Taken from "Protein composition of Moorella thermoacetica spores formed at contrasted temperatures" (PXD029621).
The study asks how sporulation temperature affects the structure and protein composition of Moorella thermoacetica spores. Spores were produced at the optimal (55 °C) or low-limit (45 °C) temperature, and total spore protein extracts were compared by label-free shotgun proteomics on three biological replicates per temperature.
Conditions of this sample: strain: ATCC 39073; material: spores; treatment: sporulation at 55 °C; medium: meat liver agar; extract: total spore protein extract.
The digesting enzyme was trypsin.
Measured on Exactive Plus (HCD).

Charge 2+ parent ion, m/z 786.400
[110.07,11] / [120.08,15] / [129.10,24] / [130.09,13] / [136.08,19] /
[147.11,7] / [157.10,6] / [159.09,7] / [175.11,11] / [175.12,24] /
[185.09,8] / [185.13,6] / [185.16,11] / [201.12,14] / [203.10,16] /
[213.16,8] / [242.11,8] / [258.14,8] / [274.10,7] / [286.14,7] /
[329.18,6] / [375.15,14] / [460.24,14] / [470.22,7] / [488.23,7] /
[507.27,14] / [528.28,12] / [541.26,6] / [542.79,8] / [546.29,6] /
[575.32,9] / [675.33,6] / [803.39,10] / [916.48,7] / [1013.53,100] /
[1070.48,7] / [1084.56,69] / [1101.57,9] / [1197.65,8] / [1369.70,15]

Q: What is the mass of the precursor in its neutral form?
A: By the relation M = (m/z − 1.00728) × 2, M is 1570.785 Da.

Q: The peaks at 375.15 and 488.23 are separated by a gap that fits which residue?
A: Subtraction gives 113.08, which matches the residue mass of leucine or isoleucine (L/I) (113.08).

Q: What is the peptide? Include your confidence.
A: TTGDIAPLQEEIER (99%)

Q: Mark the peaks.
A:
a2: 175.11
y1: 175.12
b2-H2O: 185.09
int(IA): 185.13
b2: 203.10
b3-H2O: 242.11
int(TGD): 274.10
int(GDI): 286.14
b4: 375.15
a5: 460.24
b5-H2O: 470.22
b5: 488.23
y8 2+: 507.27
y4-H2O: 528.28
b6-H2O: 541.26
y9 2+: 542.79
y4: 546.29
y5: 675.33
y6: 803.39
y7: 916.48
y8: 1013.53
y9: 1084.56
y10: 1197.65
y12: 1369.70

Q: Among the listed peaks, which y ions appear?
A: y1, y4, y5, y6, y7, y8, y9, y10 and y12.

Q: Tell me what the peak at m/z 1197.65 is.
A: Identity of m/z 1197.65: y10 - the last 10 residues (IAPLQEEIER), charge 1+.

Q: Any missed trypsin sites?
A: None.

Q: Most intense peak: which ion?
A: What appears at m/z 1013.53 is y8, namely the last 8 residues (PLQEEIER), charge 1+.